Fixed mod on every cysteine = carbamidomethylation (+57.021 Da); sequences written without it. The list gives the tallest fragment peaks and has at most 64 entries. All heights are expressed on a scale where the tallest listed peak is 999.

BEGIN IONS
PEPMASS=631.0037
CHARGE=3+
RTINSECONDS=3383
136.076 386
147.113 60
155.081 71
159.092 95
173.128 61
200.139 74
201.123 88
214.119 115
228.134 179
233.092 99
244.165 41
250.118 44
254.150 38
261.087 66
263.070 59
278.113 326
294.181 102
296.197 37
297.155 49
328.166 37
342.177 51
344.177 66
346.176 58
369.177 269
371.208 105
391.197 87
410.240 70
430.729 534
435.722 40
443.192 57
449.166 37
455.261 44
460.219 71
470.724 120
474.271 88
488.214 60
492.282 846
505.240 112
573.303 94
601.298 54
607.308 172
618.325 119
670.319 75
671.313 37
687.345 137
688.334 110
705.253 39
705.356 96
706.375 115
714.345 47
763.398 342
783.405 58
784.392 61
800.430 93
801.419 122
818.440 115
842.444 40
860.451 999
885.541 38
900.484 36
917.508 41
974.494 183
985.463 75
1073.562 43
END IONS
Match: YNLNISLVNPGVDPTFK
Estimated confidence: 0.99
PTMs: none
Chemical formula: C87H135N21O26
Monoisotopic mass: 1889.9887 Da
Precursor error: +0.3 ppm
Intensity explained: 82%
Backbone bonds with an ion: 14 of 16
Organism: Synechocystis sp.
Observed mass: 1889.989 Da
Stretches of unproven order: Y1-N2, P14-T15
Fragment assignments: 147.113 y_1; 294.181 y_2; 492.282 y_4; 607.308 y_5; 706.375 y_6; 763.398 y_7; 860.451 y_8; 430.729 y_8++; 974.494 y_9; 1073.562 y_10; 278.113 b_2; 391.197 b_3; 505.240 b_4; 618.325 b_5; 705.356 b_6; 818.440 b_7; 917.508 b_8; 474.271 y_4-H2O; 842.444 y_8-H2O; 261.087 b_2-NH3; 488.214 b_4-NH3; 601.298 b_5-NH3; 687.345 b_6-H2O; 688.334 b_6-NH3; 800.430 b_7-H2O; 801.419 b_7-NH3; 900.484 b_8-NH3; 250.118 a_2; 155.081 PG internal; 173.128 IS-CO internal; 200.139 NL-CO internal; 201.123 IS internal; 214.119 VN internal; 228.134 NL internal; 254.150 PGV internal; 328.166 PTF-H2O internal; 342.177 NLN internal; 346.176 PTF internal; 369.177 PGVD internal; 455.261 NLNI internal; 136.076 imm Y

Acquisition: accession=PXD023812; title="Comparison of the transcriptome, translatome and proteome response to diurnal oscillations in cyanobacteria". Species sampled: Synechocystis sp. PCC 6803 substr. GT-I. Experimental condition: strain: PCC 6803 substrain GT-I; material: cells; medium: BG-11; setting: turbidostat photobioreactor, artificial day-night light regime, 7% CO2. The protease here was trypsin. These are HCD spectra acquired on Q Exactive HF.